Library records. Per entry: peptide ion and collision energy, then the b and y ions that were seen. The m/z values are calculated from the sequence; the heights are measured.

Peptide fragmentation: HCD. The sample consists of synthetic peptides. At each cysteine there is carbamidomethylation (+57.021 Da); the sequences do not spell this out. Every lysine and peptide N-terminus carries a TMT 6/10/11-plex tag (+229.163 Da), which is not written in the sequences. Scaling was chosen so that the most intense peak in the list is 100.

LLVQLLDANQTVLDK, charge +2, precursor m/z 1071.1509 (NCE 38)
343.254 81 b1
376.276 100 y1
456.338 84 b2
491.303 20 y2
555.407 52 b3
604.387 30 y3
683.465 60 b4
703.455 16 y4
796.549 38 b5
804.503 13 y5
909.633 10 b6
1024.660 27 b7
1117.641 21 y8
1232.668 17 y9
1345.752 17 y10
1458.837 12 y11

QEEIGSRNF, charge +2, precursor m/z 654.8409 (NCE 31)
166.086 5 y1
280.129 14 y2
358.229 42 b1
487.271 40 b2
515.280 98 b7^2
572.301 59 b8^2
580.284 24 y5
616.314 100 b3
693.368 71 y6
729.398 71 b4
786.419 40 b5
822.410 52 y7
873.452 34 b6
951.453 69 y8

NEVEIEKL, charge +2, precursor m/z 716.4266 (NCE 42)
344.213 46 b1
473.256 100 b2
489.360 39 y2
572.324 45 b3
618.402 34 y3
650.879 5 b7^2
701.367 96 b4
731.486 20 y4
814.451 27 b5
860.529 17 y5
943.493 27 b6
959.597 8 y6
1088.640 5 y7

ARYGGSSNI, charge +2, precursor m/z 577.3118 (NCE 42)
132.102 34 y1
246.145 20 y2
301.207 18 b1
333.177 4 y3
339.200 7 b4^2
367.711 11 b5^2
411.227 29 b6^2
454.743 45 b7^2
457.308 15 b2
511.764 100 b8^2
734.415 11 b5
821.447 11 b6
853.416 7 y8
908.479 18 b7
1022.522 19 b8